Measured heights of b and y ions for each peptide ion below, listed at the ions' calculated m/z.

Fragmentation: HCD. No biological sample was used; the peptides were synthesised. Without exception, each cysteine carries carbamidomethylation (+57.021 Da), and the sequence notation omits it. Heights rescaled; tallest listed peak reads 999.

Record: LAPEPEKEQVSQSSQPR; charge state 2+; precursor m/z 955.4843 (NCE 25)
[272.172,30] y2
[411.224,30] b4
[574.294,20] y5
[637.319,20] b6
[702.353,10] y6
[750.376,310] y13²⁺
[789.385,50] y7
[863.424,999] y15²⁺
[888.453,20] y8
[898.942,70] y16²⁺
[1016.512,40] y9
[1121.584,20] b10
[1145.555,50] y10
[1273.650,20] y11
[1499.745,80] y13

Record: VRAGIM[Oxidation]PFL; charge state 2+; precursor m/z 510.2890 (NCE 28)
[132.102,30] y1
[256.177,20] b2
[279.170,60] y2
[322.681,380] b6²⁺
[371.207,110] b7²⁺
[376.223,320] y3
[444.742,30] b8²⁺
[497.319,180] b5
[523.258,20] y4
[644.355,999] b6
[888.476,50] b8

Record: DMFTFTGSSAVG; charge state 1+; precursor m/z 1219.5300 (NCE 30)
[247.075,803] b2
[394.143,881] b3
[495.191,999] b4
[642.259,333] b5
[743.307,450] b6
[800.328,235] b7
[887.360,274] b8

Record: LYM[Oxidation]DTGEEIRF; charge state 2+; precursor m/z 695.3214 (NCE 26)
[166.086,50] y1
[277.155,360] b2
[322.187,190] y2
[424.190,190] b3
[435.271,150] y3
[539.217,110] b4
[557.248,480] y9²⁺
[564.314,170] y4
[612.782,130] b10²⁺
[638.779,589] y10²⁺
[640.265,110] b5
[693.357,120] y5
[697.286,20] b6
[750.378,649] y6
[826.329,30] b7
[851.426,500] y7
[955.371,40] b8
[966.453,999] y8
[1068.455,30] b9
[1113.488,999] y9
[1276.551,110] y10

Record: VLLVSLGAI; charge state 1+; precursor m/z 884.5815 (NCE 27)
[132.102,40] y1
[203.139,40] y2
[213.160,380] b2
[260.160,120] y3
[326.244,999] b3
[373.245,70] y4
[425.312,270] b4
[460.277,220] y5
[512.344,340] b5
[559.345,90] y6
[625.428,150] b6
[672.429,40] y7
[682.450,180] b7
[753.487,210] b8